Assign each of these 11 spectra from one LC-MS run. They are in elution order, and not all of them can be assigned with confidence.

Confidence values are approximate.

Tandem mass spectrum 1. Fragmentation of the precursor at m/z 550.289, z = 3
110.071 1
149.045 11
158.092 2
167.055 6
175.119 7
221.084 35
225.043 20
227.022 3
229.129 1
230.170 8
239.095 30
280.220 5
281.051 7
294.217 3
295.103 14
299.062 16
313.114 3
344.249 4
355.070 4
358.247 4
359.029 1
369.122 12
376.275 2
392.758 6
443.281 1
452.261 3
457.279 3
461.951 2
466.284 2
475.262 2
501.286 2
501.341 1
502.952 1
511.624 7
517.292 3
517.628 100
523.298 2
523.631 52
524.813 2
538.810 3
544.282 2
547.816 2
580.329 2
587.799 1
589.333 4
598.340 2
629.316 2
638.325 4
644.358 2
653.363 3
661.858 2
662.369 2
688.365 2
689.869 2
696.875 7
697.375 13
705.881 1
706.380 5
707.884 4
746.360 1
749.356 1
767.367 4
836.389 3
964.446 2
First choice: [+229.1629]-K[+229.1629]QS[+79.9663]EYTQAR
Estimated probability: 65%
Other contenders: none
Annotation:
110.071 1 unknown
149.045 11 unknown
158.092 2 y1-NH3
167.055 6 unknown
175.119 7 y1
221.084 35 unknown
225.043 20 unknown
227.022 3 unknown
229.129 1 y2-NH3
230.170 8 whole tag
239.095 30 unknown
280.220 5 unknown
281.051 7 unknown
294.217 3 b1²⁺
295.103 14 unknown
299.062 16 unknown
313.114 3 unknown
344.249 4 unknown
355.070 4 unknown
358.247 4 b2²⁺
359.029 1 unknown
369.122 12 unknown
376.275 2 unknown
392.758 6 b3-H3PO4²⁺
443.281 1 unknown
452.261 3 unknown
457.279 3 b4-H3PO4²⁺
461.951 2 unknown
466.284 2 unknown
475.262 2 y4
501.286 2 unknown
501.341 1 unknown
502.952 1 unknown
511.624 7 unknown
517.292 3 unknown
517.628 100 parent-H3PO4³⁺
523.298 2 unknown
523.631 52 unknown
524.813 2 unknown
538.810 3 b5-H3PO4²⁺
544.282 2 parent-H2O³⁺
547.816 2 unknown
580.329 2 unknown
587.799 1 b5²⁺
589.333 4 b6-H3PO4²⁺
598.340 2 unknown
629.316 2 b6-H2O²⁺
638.325 4 y5
644.358 2 unknown
653.363 3 b7-H3PO4²⁺
661.858 2 unknown
662.369 2 unknown
688.365 2 unknown
689.869 2 unknown
696.875 7 unknown
697.375 13 unknown
705.881 1 unknown
706.380 5 unknown
707.884 4 unknown
746.360 1 unknown
749.356 1 y6-H2O
767.367 4 y6
836.389 3 y7-H3PO4
964.446 2 y8-H3PO4

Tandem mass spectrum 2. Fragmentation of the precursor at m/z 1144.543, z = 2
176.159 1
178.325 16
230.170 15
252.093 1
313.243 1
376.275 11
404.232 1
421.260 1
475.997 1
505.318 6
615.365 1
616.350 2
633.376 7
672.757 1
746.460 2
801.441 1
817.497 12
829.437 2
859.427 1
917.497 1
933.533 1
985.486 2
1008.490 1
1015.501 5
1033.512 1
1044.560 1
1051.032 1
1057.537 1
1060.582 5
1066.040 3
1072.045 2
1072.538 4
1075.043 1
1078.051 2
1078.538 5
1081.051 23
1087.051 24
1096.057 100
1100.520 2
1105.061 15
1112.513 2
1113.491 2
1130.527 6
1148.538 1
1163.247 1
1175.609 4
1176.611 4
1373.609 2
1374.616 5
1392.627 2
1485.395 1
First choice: [+229.1629]-SSS[+79.9663]RAEAN[+0.9840]DQDAIQEK[+229.1629]
Estimated probability: 90%
Other contenders: none
Mods: a TMT 6/10/11-plex tag on the N-terminus, phosphorylation on S3, deamidation on N8 and a TMT 6/10/11-plex tag on K16; Monoisotopic mass: 2287.0735 Da; Backbone bonds with an ion: 9 of 15; Order not shown by the fragments: S1-S2, R4-N8, Q10-D11
Annotation:
176.159 1 unknown
178.325 16 unknown
230.170 15 whole tag
252.093 1 unknown
313.243 1 unknown
376.275 11 y1
404.232 1 b2
421.260 1 unknown
475.997 1 unknown
505.318 6 y2
615.365 1 y3-H2O
616.350 2 y3-NH3
633.376 7 y3
672.757 1 unknown
746.460 2 y4
801.441 1 unknown
817.497 12 y5
829.437 2 b6-H3PO4
859.427 1 y13²⁺
917.497 1 unknown
933.533 1 unknown
985.486 2 unknown
1008.490 1 unknown
1015.501 5 b8-H3PO4
1033.512 1 unknown
1044.560 1 unknown
1051.032 1 unknown
1057.537 1 unknown
1060.582 5 y7
1066.040 3 unknown
1072.045 2 unknown
1072.538 4 unknown
1075.043 1 unknown
1078.051 2 unknown
1078.538 5 unknown
1081.051 23 unknown
1087.051 24 unknown
1096.057 100 unknown
1100.520 2 unknown
1105.061 15 unknown
1112.513 2 unknown
1113.491 2 unknown
1130.527 6 b9-H3PO4
1148.538 1 unknown
1163.247 1 unknown
1175.609 4 y8
1176.611 4 y8 13C
1373.609 2 b11-H3PO4
1374.616 5 unknown
1392.627 2 unknown
1485.395 1 unknown

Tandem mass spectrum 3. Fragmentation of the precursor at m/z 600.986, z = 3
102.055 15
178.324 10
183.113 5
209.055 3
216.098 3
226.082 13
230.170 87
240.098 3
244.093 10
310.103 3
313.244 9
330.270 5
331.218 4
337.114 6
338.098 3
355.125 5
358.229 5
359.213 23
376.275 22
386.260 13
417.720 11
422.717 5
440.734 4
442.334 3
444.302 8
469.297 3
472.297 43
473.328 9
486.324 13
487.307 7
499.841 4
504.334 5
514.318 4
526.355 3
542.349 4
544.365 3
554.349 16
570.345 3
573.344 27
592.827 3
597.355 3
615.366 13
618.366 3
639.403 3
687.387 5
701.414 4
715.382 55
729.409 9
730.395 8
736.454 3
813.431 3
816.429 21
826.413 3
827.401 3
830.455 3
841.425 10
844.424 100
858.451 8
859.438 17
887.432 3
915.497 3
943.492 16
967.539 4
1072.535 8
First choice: [+229.1629]-ELENEVENE[-18.0106]QK[+229.1629]
Estimated probability: 90%
Other contenders: none
Mods: a TMT 6/10/11-plex tag on the N-terminus, dehydration on E9 and a TMT 6/10/11-plex tag on K11; Monoisotopic mass: 1799.9307 Da; Backbone bonds with an ion: 9 of 10; Order not shown by the fragments: E3-N4
Annotation:
102.055 15 immonium E
178.324 10 unknown
183.113 5 unknown
209.055 3 unknown
216.098 3 int(EN-CO)
226.082 13 int(NE[-18.0106])
230.170 87 whole tag
240.098 3 int(E[-18.0106]Q)
244.093 10 int(EN)
310.103 3 unknown
313.244 9 unknown
330.270 5 unknown
331.218 4 a1
337.114 6 int(ENE[-18.0106]-H2O)
338.098 3 unknown
355.125 5 int(ENE[-18.0106])
358.229 5 unknown
359.213 23 b1
376.275 22 y1
386.260 13 unknown
417.720 11 unknown
422.717 5 unknown
440.734 4 unknown
442.334 3 unknown
444.302 8 a2
469.297 3 unknown
472.297 43 b2
473.328 9 unknown
486.324 13 y2-H2O
487.307 7 y2-NH3
499.841 4 unknown
504.334 5 y2
514.318 4 unknown
526.355 3 unknown
542.349 4 unknown
544.365 3 unknown
554.349 16 unknown
570.345 3 unknown
573.344 27 a3
592.827 3 unknown
597.355 3 y3-H2O
615.366 13 y3
618.366 3 unknown
639.403 3 unknown
687.387 5 a4
701.414 4 unknown
715.382 55 b4
729.409 9 y4
730.395 8 unknown
736.454 3 unknown
813.431 3 unknown
816.429 21 a5
826.413 3 b5-H2O
827.401 3 b5-NH3
830.455 3 unknown
841.425 10 y5-NH3
844.424 100 b5
858.451 8 y5
859.438 17 unknown
887.432 3 unknown
915.497 3 a6
943.492 16 b6
967.539 4 unknown
1072.535 8 b7

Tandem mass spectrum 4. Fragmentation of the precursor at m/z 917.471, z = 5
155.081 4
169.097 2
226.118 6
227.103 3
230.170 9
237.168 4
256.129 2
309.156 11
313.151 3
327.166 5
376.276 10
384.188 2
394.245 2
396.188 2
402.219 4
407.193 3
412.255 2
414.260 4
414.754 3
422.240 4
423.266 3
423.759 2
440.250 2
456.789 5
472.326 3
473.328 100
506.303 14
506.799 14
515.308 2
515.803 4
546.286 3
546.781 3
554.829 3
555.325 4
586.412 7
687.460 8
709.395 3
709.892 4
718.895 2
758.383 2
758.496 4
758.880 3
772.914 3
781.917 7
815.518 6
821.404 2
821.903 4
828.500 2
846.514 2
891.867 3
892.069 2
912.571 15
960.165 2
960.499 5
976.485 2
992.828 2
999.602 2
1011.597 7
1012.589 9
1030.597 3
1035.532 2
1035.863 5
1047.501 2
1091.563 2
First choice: [+229.1629]-GNK[+229.1629]S[+79.9663]PSPPPDGSPAATPEIRVNHEPEPASGASPGATIPK[+229.1629] isolated at M+1
Estimated probability: 35%
Other contenders: [+229.1629]-GN[+0.9840]K[+229.1629]SPSPPPDGSPAATPEIRVNHEPEPAS[+79.9663]GASPGATIPK[+229.1629] 25%; [+229.1629]-GNK[+229.1629]SPS[+79.9663]PPPDGSPAATPEIRVNHEPEPASGASPGATIPK[+229.1629] isolated at M+1 25%
Annotation for the leading candidate:
155.081 4 int(PG)
169.097 2 int(PA)
226.118 6 int(PGA)
227.103 3 int(PE)
230.170 9 whole tag
237.168 4 y2²⁺
256.129 2 int(SPA)
309.156 11 unknown
313.151 3 int(GSPA)
327.166 5 int(SPAA)
376.276 10 y1
384.188 2 int(PASGA)
394.245 2 unknown
396.188 2 unknown
402.219 4 unknown
407.193 3 int(PPPD)
412.255 2 unknown
414.260 4 b4-H3PO4²⁺
414.754 3 unknown
422.240 4 unknown
423.266 3 unknown
423.759 2 unknown
440.250 2 int(PGATI)
456.789 5 y7²⁺
472.326 3 unknown
473.328 100 y2
506.303 14 b6-H3PO4²⁺
506.799 14 unknown
515.308 2 unknown
515.803 4 unknown
546.286 3 b6-H2O²⁺
546.781 3 b6-NH3²⁺
554.829 3 b7-H3PO4²⁺
555.325 4 y10-H2O²⁺
586.412 7 y3
687.460 8 y4
709.395 3 b10-H3PO4²⁺
709.892 4 b10-H3PO4²⁺ 13C
718.895 2 unknown
758.383 2 b10²⁺
758.496 4 b3
758.880 3 b10²⁺ 13C
772.914 3 unknown
781.917 7 unknown
815.518 6 y6
821.404 2 b12-H2O²⁺
821.903 4 b12-NH3²⁺
828.500 2 unknown
846.514 2 unknown
891.867 3 unknown
892.069 2 unknown
912.571 15 y7
960.165 2 unknown
960.499 5 unknown
976.485 2 unknown
992.828 2 unknown
999.602 2 y8
1011.597 7 b6-H3PO4
1012.589 9 unknown
1030.597 3 unknown
1035.532 2 unknown
1035.863 5 unknown
1047.501 2 unknown
1091.563 2 b6-H2O

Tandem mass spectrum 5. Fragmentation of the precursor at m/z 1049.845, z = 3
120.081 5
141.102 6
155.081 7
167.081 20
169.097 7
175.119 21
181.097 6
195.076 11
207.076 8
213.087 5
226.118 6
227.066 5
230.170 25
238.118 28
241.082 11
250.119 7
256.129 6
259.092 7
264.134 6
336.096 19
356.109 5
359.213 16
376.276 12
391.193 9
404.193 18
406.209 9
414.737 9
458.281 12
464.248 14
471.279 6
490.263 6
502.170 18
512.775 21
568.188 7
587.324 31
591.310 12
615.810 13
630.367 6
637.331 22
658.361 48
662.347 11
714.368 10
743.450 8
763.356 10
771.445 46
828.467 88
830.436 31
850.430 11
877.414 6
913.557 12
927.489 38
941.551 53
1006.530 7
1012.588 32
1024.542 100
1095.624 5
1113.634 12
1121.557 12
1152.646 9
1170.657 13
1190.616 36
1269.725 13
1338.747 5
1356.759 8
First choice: [+229.1629]-Q[+0.9840]VEALGLAT[+79.9663]GVS[+79.9663]PAPGTPSPPPAATVTDR
Estimated probability: 85%
Other contenders: none
Mods: a TMT 6/10/11-plex tag on the N-terminus, deamidation on Q1, phosphorylation on T9 and phosphorylation on S12; Monoisotopic mass: 3146.5141 Da; Backbone bonds with an ion: 16 of 28; Order not shown by the fragments: T9-S19, P22-A23, T27-D28
Annotation:
120.081 5 unknown
141.102 6 int(PA-CO)
155.081 7 int(PG)
167.081 20 unknown
169.097 7 int(PA)
175.119 21 y1
181.097 6 unknown
195.076 11 unknown
207.076 8 unknown
213.087 5 unknown
226.118 6 int(APG)
227.066 5 unknown
230.170 25 whole tag
238.118 28 int(PGT-H2O)
241.082 11 unknown
250.119 7 unknown
256.129 6 int(PGT)
259.092 7 unknown
264.134 6 unknown
336.096 19 int(S[+79.9663]PA)
356.109 5 unknown
359.213 16 b1
376.276 12 unknown
391.193 9 y3
404.193 18 unknown
406.209 9 unknown
414.737 9 unknown
458.281 12 b2
464.248 14 y9²⁺
471.279 6 unknown
490.263 6 y4
502.170 18 unknown
512.775 21 y10²⁺
568.188 7 unknown
587.324 31 b3
591.310 12 y5
615.810 13 unknown
630.367 6 a4
637.331 22 unknown
658.361 48 b4
662.347 11 y6
714.368 10 unknown
743.450 8 a5
763.356 10 unknown
771.445 46 b5
828.467 88 b6
830.436 31 y8
850.430 11 unknown
877.414 6 unknown
913.557 12 a7
927.489 38 y9
941.551 53 b7
1006.530 7 y10-H2O
1012.588 32 b8
1024.542 100 y10
1095.624 5 b9-H3PO4
1113.634 12 unknown
1121.557 12 unknown
1152.646 9 b10-H3PO4
1170.657 13 unknown
1190.616 36 y12-H2O
1269.725 13 unknown
1338.747 5 unknown
1356.759 8 unknown

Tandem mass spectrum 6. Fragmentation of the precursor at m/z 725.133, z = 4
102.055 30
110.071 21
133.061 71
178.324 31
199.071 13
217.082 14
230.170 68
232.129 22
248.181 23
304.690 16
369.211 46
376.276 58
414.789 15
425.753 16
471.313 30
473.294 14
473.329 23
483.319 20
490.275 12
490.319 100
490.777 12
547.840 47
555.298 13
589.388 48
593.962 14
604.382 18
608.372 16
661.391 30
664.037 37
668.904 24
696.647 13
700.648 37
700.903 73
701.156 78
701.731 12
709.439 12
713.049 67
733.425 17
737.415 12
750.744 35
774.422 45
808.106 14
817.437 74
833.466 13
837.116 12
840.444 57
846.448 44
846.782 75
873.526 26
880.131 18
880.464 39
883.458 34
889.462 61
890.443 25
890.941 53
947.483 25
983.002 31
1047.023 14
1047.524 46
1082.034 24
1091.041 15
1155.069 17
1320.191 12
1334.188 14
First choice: [+229.1629]-IQHELEEAEERADIAESQVNK[+229.1629] isolated at M+1
Estimated probability: 45%
Other contenders: [+229.1629]-IQHELEEAEERADIAESQ[+0.9840]VNK[+229.1629] 30%
Annotation for the leading candidate:
102.055 30 immonium E
110.071 21 immonium H
133.061 71 unknown
178.324 31 unknown
199.071 13 unknown
217.082 14 unknown
230.170 68 whole tag
232.129 22 unknown
248.181 23 unknown
304.690 16 b3²⁺
369.211 46 b4²⁺
376.276 58 y1
414.789 15 unknown
425.753 16 b5²⁺
471.313 30 b2
473.294 14 y2-NH3
473.329 23 unknown
483.319 20 unknown
490.275 12 b6²⁺
490.319 100 y2
490.777 12 b6²⁺ 13C
547.840 47 unknown
555.298 13 unknown
589.388 48 y3
593.962 14 b13³⁺
604.382 18 unknown
608.372 16 b3
661.391 30 unknown
664.037 37 unknown
668.904 24 unknown
696.647 13 unknown
700.648 37 unknown
700.903 73 unknown
701.156 78 unknown
701.731 12 unknown
709.439 12 unknown
713.049 67 unknown
733.425 17 unknown
737.415 12 b4
750.744 35 unknown
774.422 45 unknown
808.106 14 unknown
817.437 74 unknown
833.466 13 b5-NH3
837.116 12 unknown
840.444 57 unknown
846.448 44 unknown
846.782 75 unknown
873.526 26 unknown
880.131 18 unknown
880.464 39 unknown
883.458 34 unknown
889.462 61 unknown
890.443 25 b13²⁺
890.941 53 b13²⁺ 13C
947.483 25 unknown
983.002 31 unknown
1047.023 14 b16²⁺
1047.524 46 b16²⁺ 13C
1082.034 24 b17-NH3²⁺
1091.041 15 unknown
1155.069 17 unknown
1320.191 12 unknown
1334.188 14 unknown

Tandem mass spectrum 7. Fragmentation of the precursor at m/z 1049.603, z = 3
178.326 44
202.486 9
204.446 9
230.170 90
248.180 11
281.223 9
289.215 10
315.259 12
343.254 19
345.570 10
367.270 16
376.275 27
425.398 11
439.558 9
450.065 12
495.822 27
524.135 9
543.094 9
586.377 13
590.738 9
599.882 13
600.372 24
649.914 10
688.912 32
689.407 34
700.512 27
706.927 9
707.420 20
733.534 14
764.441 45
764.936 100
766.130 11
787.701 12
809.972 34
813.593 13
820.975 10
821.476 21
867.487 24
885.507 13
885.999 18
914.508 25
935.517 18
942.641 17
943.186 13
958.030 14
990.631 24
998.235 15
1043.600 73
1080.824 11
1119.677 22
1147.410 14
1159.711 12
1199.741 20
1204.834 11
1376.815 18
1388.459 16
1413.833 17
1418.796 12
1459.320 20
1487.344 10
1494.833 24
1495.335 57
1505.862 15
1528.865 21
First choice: [+229.1629]-IK[+229.1629]LEQQ[+0.9840]VDDLEGSLEQEK[+229.1629]K[+229.1629]
Estimated probability: 60%
Other contenders: [+229.1629]-IK[+229.1629]LEQ[+0.9840]QVDDLEGSLEQEK[+229.1629]K[+229.1629] 40%
The doubt is over which residue is modified.
Annotation for the leading candidate:
178.326 44 unknown
202.486 9 unknown
204.446 9 unknown
230.170 90 whole tag
248.180 11 unknown
281.223 9 unknown
289.215 10 unknown
315.259 12 a1
343.254 19 b1
345.570 10 unknown
367.270 16 y2²⁺
376.275 27 y1
425.398 11 unknown
439.558 9 unknown
450.065 12 unknown
495.822 27 y4²⁺
524.135 9 unknown
543.094 9 unknown
586.377 13 unknown
590.738 9 unknown
599.882 13 unknown
600.372 24 b6²⁺
649.914 10 b7²⁺
688.912 32 y8²⁺
689.407 34 y8²⁺ 13C
700.512 27 b2
706.927 9 unknown
707.420 20 b8²⁺
733.534 14 y2
764.441 45 unknown
764.936 100 b9²⁺
766.130 11 unknown
787.701 12 unknown
809.972 34 y10²⁺
813.593 13 b3
820.975 10 unknown
821.476 21 b10²⁺
867.487 24 y11²⁺
885.507 13 unknown
885.999 18 b11²⁺
914.508 25 b12²⁺
935.517 18 y18³⁺
942.641 17 b4
943.186 13 unknown
958.030 14 b13²⁺
990.631 24 y4
998.235 15 unknown
1043.600 73 parent-H2O³⁺
1080.824 11 unknown
1119.677 22 y5
1147.410 14 unknown
1159.711 12 unknown
1199.741 20 b6
1204.834 11 unknown
1376.815 18 y8
1388.459 16 unknown
1413.833 17 b8
1418.796 12 unknown
1459.320 20 unknown
1487.344 10 unknown
1494.833 24 unknown
1495.335 57 unknown
1505.862 15 y9
1528.865 21 b9

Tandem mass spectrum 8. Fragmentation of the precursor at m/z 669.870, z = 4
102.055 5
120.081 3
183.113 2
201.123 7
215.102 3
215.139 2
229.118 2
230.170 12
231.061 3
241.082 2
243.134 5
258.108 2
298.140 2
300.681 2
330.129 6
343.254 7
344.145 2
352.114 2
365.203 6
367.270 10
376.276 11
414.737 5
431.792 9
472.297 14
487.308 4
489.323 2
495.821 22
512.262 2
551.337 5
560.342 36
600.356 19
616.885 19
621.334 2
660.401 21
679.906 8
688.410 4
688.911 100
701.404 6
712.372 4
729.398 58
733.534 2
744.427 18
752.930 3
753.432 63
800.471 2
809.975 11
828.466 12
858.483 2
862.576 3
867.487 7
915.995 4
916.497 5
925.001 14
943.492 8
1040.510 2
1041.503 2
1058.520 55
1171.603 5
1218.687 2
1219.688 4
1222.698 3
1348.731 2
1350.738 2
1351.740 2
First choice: [+229.1629]-LEQQ[+0.9840]VDDLEGSLEQEK[+229.1629]K[+229.1629]
Estimated probability: 99%
Other contenders: none
Mods: a TMT 6/10/11-plex tag on the N-terminus, deamidation on Q4, a TMT 6/10/11-plex tag on K16 and a TMT 6/10/11-plex tag on K17; Monoisotopic mass: 2675.4474 Da; Backbone bonds with an ion: 16 of 16; Order not shown by the fragments: none
Annotation:
102.055 5 immonium E
120.081 3 unknown
183.113 2 int(SL-H2O)
201.123 7 int(SL)
215.102 3 int(VD)
215.139 2 int(LE-CO)
229.118 2 int(Q[+0.9840]V)
230.170 12 whole tag
231.061 3 int(DD)
241.082 2 unknown
243.134 5 int(LE)
258.108 2 int(EQ)
298.140 2 unknown
300.681 2 unknown
330.129 6 int(VDD)
343.254 7 b1
344.145 2 int(Q[+0.9840]VD)
352.114 2 unknown
365.203 6 unknown
367.270 10 y2²⁺
376.276 11 y1
414.737 5 unknown
431.792 9 y3²⁺
472.297 14 b2
487.308 4 y4-NH3²⁺
489.323 2 unknown
495.821 22 y4²⁺
512.262 2 unknown
551.337 5 y5-H2O²⁺
560.342 36 y5²⁺
600.356 19 b3
616.885 19 y6²⁺
621.334 2 unknown
660.401 21 y7²⁺
679.906 8 y8-H2O²⁺
688.410 4 unknown
688.911 100 y8²⁺
701.404 6 a4
712.372 4 b4-NH3
729.398 58 b4
733.534 2 y2
744.427 18 y9-H2O²⁺
752.930 3 unknown
753.432 63 y9²⁺
800.471 2 a5
809.975 11 y10²⁺
828.466 12 b5
858.483 2 y11-H2O²⁺
862.576 3 y3
867.487 7 y11²⁺
915.995 4 y12-H2O²⁺
916.497 5 y12-NH3²⁺
925.001 14 y12²⁺
943.492 8 b6
1040.510 2 b7-H2O
1041.503 2 b7-NH3
1058.520 55 b7
1171.603 5 b8
1218.687 2 unknown
1219.688 4 unknown
1222.698 3 unknown
1348.731 2 unknown
1350.738 2 unknown
1351.740 2 unknown

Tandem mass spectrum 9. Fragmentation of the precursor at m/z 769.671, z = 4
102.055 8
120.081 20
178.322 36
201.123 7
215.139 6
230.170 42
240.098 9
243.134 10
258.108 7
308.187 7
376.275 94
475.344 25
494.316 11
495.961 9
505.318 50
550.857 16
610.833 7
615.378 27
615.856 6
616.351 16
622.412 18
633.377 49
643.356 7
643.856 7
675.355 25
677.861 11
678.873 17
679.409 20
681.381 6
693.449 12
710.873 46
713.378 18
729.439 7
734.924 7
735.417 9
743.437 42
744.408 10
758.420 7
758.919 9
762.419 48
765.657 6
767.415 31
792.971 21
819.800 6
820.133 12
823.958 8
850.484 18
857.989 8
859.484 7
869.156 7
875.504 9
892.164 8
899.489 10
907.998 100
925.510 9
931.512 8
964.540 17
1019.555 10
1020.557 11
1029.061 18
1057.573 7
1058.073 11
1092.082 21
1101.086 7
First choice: [+229.1629]-AK[+100.0160]TK[+229.1629]LEQQVDDLEGSLEQEK[+229.1629]
Estimated probability: 75%
Other contenders: none
Annotation:
102.055 8 immonium E
120.081 20 unknown
178.322 36 unknown
201.123 7 int(SL)
215.139 6 int(LE-CO)
230.170 42 whole tag
240.098 9 int(EQ-H2O)
243.134 10 int(LE)
258.108 7 int(EQ)
308.187 7 y3-H2O²⁺
376.275 94 y1
475.344 25 unknown
494.316 11 b4²⁺
495.961 9 b8³⁺
505.318 50 y2
550.857 16 b5²⁺
610.833 7 unknown
615.378 27 b6²⁺
615.856 6 unknown
616.351 16 y3-NH3
622.412 18 unknown
633.377 49 y3
643.356 7 b12³⁺
643.856 7 unknown
675.355 25 unknown
677.861 11 unknown
678.873 17 unknown
679.409 20 b7²⁺
681.381 6 unknown
693.449 12 unknown
710.873 46 unknown
713.378 18 unknown
729.439 7 unknown
734.924 7 b8-NH3²⁺
735.417 9 unknown
743.437 42 b8²⁺
744.408 10 y4-H2O
758.420 7 unknown
758.919 9 unknown
762.419 48 y4
765.657 6 unknown
767.415 31 unknown
792.971 21 b9²⁺
819.800 6 unknown
820.133 12 unknown
823.958 8 unknown
850.484 18 b10²⁺
857.989 8 unknown
859.484 7 unknown
869.156 7 unknown
875.504 9 y5
892.164 8 unknown
899.489 10 b11-NH3²⁺
907.998 100 b11²⁺
925.510 9 unknown
931.512 8 unknown
964.540 17 b12²⁺
1019.555 10 y7
1020.557 11 b13-NH3²⁺
1029.061 18 b13²⁺
1057.573 7 b14²⁺
1058.073 11 b14²⁺ 13C
1092.082 21 b15-H2O²⁺
1101.086 7 b15²⁺

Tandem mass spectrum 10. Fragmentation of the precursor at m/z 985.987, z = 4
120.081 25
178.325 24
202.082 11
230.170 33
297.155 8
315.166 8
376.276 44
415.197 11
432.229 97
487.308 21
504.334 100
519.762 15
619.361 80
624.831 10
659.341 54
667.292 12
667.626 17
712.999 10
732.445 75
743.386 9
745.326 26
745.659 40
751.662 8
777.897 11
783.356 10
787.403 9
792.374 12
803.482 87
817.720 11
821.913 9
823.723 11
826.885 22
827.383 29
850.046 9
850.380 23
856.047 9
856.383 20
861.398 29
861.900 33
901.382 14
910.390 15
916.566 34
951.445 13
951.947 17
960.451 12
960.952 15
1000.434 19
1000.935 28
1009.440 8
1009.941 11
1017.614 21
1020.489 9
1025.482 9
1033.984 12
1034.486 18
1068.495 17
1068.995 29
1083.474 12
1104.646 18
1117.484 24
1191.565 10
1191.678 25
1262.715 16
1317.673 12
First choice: [+229.1629]-S[+79.9663]N[+0.9840]PSHQRPLSPASC[+45.9877]PTFSLNSLASSTLALDQK[+229.1629] isolated at M+1
Estimated probability: 30%
Other contenders: [+229.1629]-S[+79.9663]NPSHQRPLSPASC[+45.9877]PTFSLN[+0.9840]SLASSTLALDQK[+229.1629] isolated at M+1 25%; [+229.1629]-S[+79.9663]NPSHQRPLSPASC[+45.9877]PTFSLNSLASSTLALDQK[+229.1629] isolated at M+2 10%; [+229.1629]-S[+79.9663]NPSHQ[+0.9840]RPLSPASC[+45.9877]PTFSLNSLASSTLALDQK[+229.1629] isolated at M+1 10%
Either deamidation, or the instrument picked a heavier isotope.
Annotation for the leading candidate:
120.081 25 immonium F
178.325 24 unknown
202.082 11 int(NS)
230.170 33 whole tag
297.155 8 int(SLN-H2O)
315.166 8 int(SLN)
376.276 44 y1
415.197 11 unknown
432.229 97 unknown
487.308 21 y2-NH3
504.334 100 y2
519.762 15 unknown
619.361 80 y3
624.831 10 unknown
659.341 54 unknown
667.292 12 unknown
667.626 17 unknown
712.999 10 unknown
732.445 75 y4
743.386 9 unknown
745.326 26 unknown
745.659 40 unknown
751.662 8 unknown
777.897 11 unknown
783.356 10 unknown
787.403 9 unknown
792.374 12 unknown
803.482 87 y5
817.720 11 unknown
821.913 9 unknown
823.723 11 unknown
826.885 22 b13-NH3²⁺
827.383 29 b13-NH3²⁺ 13C
850.046 9 unknown
850.380 23 unknown
856.047 9 unknown
856.383 20 unknown
861.398 29 unknown
861.900 33 unknown
901.382 14 b14-NH3²⁺
910.390 15 unknown
916.566 34 y6
951.445 13 unknown
951.947 17 unknown
960.451 12 unknown
960.952 15 unknown
1000.434 19 b16-NH3²⁺
1000.935 28 b16-NH3²⁺ 13C
1009.440 8 unknown
1009.941 11 unknown
1017.614 21 y7
1020.489 9 unknown
1025.482 9 unknown
1033.984 12 unknown
1034.486 18 unknown
1068.495 17 unknown
1068.995 29 unknown
1083.474 12 unknown
1104.646 18 y8
1117.484 24 unknown
1191.565 10 unknown
1191.678 25 y9
1262.715 16 y10
1317.673 12 unknown

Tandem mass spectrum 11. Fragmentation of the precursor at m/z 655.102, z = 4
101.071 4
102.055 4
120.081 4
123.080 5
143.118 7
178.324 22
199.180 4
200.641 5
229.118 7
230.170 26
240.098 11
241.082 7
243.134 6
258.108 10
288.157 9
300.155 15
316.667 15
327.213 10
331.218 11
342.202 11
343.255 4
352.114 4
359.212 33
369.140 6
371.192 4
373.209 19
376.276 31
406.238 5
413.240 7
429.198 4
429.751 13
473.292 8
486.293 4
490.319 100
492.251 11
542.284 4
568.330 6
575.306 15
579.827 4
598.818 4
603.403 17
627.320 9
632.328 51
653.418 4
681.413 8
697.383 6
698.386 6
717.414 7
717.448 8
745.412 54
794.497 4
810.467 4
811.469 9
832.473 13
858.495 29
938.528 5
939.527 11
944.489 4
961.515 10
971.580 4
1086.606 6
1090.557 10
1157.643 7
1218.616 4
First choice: [+229.1629]-TPM[+15.9949]GIILDALEQQ[+0.9840]EDNINK[+229.1629]
Estimated probability: 65%
Other contenders: [+229.1629]-TPM[+15.9949]GIILDALEQQEDNINK[+229.1629] isolated at M+1 15%; [+229.1629]-TPM[+15.9949]GIILDALEQ[+0.9840]QEDNINK[+229.1629] 10%
Annotation for the leading candidate:
101.071 4 immonium Q
102.055 4 immonium E
120.081 4 unknown
123.080 5 unknown
143.118 7 unknown
178.324 22 unknown
199.180 4 unknown
200.641 5 unknown
229.118 7 int(LD)
230.170 26 whole tag
240.098 11 int(EQ-H2O)
241.082 7 unknown
243.134 6 int(LE)
258.108 10 int(EQ)
288.157 9 unknown
300.155 15 int(LDA)
316.667 15 unknown
327.213 10 unknown
331.218 11 b1
342.202 11 int(ILD)
343.255 4 unknown
352.114 4 unknown
359.212 33 unknown
369.140 6 unknown
371.192 4 int(LEQ)
373.209 19 unknown
376.276 31 y1
406.238 5 unknown
413.240 7 int(ILDA)
429.198 4 int(DALE)
429.751 13 unknown
473.292 8 y2-NH3
486.293 4 unknown
490.319 100 y2
492.251 11 unknown
542.284 4 unknown
568.330 6 b4-CH4SO
575.306 15 b3
579.827 4 unknown
598.818 4 unknown
603.403 17 y3
627.320 9 unknown
632.328 51 b4
653.418 4 unknown
681.413 8 b5-CH4SO
697.383 6 unknown
698.386 6 unknown
717.414 7 a5
717.448 8 y4
745.412 54 b5
794.497 4 b6-CH4SO
810.467 4 unknown
811.469 9 unknown
832.473 13 y5
858.495 29 b6
938.528 5 unknown
939.527 11 unknown
944.489 4 y6-NH3
961.515 10 y6
971.580 4 b7
1086.606 6 b8
1090.557 10 y7
1157.643 7 b9
1218.616 4 y8

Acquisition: Sample organism: Mus musculus. The sample: strain: C57BL/6J; material: quadriceps muscle; extract: TiO2 phosphopeptide enrichment (acetyl-lysine flow-through); sex: male; mixed groups: young, aged, aged + Corylin, pooled reference. The peptides come from proteins digested with trypsin. Mass spectrometer used: Orbitrap Fusion Lumos.